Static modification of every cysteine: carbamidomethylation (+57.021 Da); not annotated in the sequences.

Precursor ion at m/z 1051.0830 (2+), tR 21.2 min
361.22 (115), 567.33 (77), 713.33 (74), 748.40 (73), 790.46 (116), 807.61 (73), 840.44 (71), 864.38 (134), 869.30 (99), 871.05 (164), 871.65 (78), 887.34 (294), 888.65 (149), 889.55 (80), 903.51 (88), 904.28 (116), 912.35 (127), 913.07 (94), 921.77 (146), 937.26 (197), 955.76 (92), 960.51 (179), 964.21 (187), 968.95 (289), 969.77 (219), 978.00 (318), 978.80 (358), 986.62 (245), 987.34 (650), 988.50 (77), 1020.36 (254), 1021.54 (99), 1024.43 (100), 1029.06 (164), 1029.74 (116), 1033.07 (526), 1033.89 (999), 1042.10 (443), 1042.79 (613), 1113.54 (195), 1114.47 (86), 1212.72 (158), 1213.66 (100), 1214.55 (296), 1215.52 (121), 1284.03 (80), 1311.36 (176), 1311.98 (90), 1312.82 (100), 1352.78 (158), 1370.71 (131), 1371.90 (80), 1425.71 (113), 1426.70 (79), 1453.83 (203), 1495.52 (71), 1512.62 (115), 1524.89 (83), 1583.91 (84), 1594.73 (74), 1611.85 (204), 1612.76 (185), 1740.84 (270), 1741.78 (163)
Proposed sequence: EVTTATKRPEVVNSVETLK
Match probability: 99%
Modifications: none
Molecular formula: C90H157N25O32
Theoretical neutral mass: 2100.1426 Da
Precursor mass error: +4.2 ppm
Matched intensity: 35%
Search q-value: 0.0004
Protein match: Aldehyde-alcohol dehydrogenase (adhE, A0A136WFY6)
Position in protein: 8-26
Species: Anaerotignum neopropionicum
Precursor neutral mass: 2100.151 Da
Order not shown by the fragments: V2-K7, P9-E10, T17-L18
Fragment annotation:
361.22 115 y_3
567.33 77 ?
713.33 74 b_7-H2O
748.40 73 ?
790.46 116 y_7
807.61 73 ?
840.44 71 ?
864.38 134 ?
869.30 99 ?
871.05 164 b_16 2+
871.65 78 ?
887.34 294 b_8
888.65 149 ?
889.55 80 ?
903.51 88 ?
904.28 116 ?
912.35 127 ?
913.07 94 ?
921.77 146 ?
937.26 197 ?
955.76 92 ?
960.51 179 ?
964.21 187 ?
968.95 289 ?
969.77 219 ?
978.00 318 b_18 2+
978.80 358 ?
986.62 245 y_18 2+
987.34 650 ?
988.50 77 ?
1020.36 254 ?
1021.54 99 ?
1024.43 100 ?
1029.06 164 ?
1029.74 116 ?
1033.07 526 ?
1033.89 999 ?
1042.10 443 precursor-H2O 2+
1042.79 613 ?
1113.54 195 b_10
1114.47 86 b_10 isotope
1212.72 158 b_11
1213.66 100 b_11 isotope
1214.55 296 y_11
1215.52 121 y_11 isotope
1284.03 80 ?
1311.36 176 ?
1311.98 90 ?
1312.82 100 ?
1352.78 158 ?
1370.71 131 y_12
1371.90 80 y_12 isotope
1425.71 113 b_13
1426.70 79 b_13 isotope
1453.83 203 ?
1495.52 71 ?
1512.62 115 b_14
1524.89 83 ?
1583.91 84 ?
1594.73 74 b_15-NH3
1611.85 204 b_15
1612.76 185 b_15 isotope
1740.84 270 b_16
1741.78 163 b_16 isotope

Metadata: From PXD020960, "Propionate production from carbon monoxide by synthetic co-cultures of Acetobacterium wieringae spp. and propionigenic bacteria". Organisms in this study: Acetobacterium wieringae and Anaerotignum neopropionicum DSM 3847. Sample conditions: strain: Acetobacterium wieringae strain JM + Anaerotignum neopropionicum DSM 3847; material: cell pellet; treatment: carbon monoxide with 20 mM acetate; medium: basal medium with 1 mM formate, 0.1 g/L yeast extract, 20 mM acetate, CO/N2/CO2 (50:30:20) headspace; time: day 15; extract: SDS lysate, in-gel trypsin digest; fraction: gel slice 1. The peptides result from digestion with trypsin. Instrument = LTQ Orbitrap; fragmentation = CID. MS2 resolution: low (0.5 m/z tolerance).